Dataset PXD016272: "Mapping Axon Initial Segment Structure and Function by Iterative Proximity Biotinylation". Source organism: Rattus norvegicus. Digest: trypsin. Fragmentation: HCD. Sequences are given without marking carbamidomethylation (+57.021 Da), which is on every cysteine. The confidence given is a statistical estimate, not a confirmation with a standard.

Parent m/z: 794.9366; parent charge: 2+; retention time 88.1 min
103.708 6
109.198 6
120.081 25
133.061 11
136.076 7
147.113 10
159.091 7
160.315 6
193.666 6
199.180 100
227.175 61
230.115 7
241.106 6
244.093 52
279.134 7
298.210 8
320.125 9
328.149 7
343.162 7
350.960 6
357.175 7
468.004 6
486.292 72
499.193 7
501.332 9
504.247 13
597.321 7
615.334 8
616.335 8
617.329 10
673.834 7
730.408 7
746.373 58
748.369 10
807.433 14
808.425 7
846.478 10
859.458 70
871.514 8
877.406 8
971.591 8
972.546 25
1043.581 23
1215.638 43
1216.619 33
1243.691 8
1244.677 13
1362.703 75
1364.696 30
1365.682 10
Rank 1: LIFGDALLMEPLEK (0.99)
PTMs: none | Molecular formula: C74H121N15O21S | Calculated mass: 1587.8582 Da | Precursor mass error: +0.3 ppm | Protein: 1-phosphatidylinositol 4,5-bisphosphate phosphodiesterase beta-1 (Plcb1, P10687) | Taxon: Rattus norvegicus | Observed mass: 1587.859 Da
Labelled peaks:
mz,ion
199.180,a2
1362.703,y12
486.292,y4
859.458,y7
227.175,b2
746.373,y6
244.093,int(GDA)
1215.638,y11
972.546,y8
120.081,F immonium
1043.581,y9
617.329,b6
147.113,y1
320.125,int(FGD)
615.334,y5
298.210,int(ALL)
597.321,y5-H2O
730.408,b7
357.175,int(GDAL)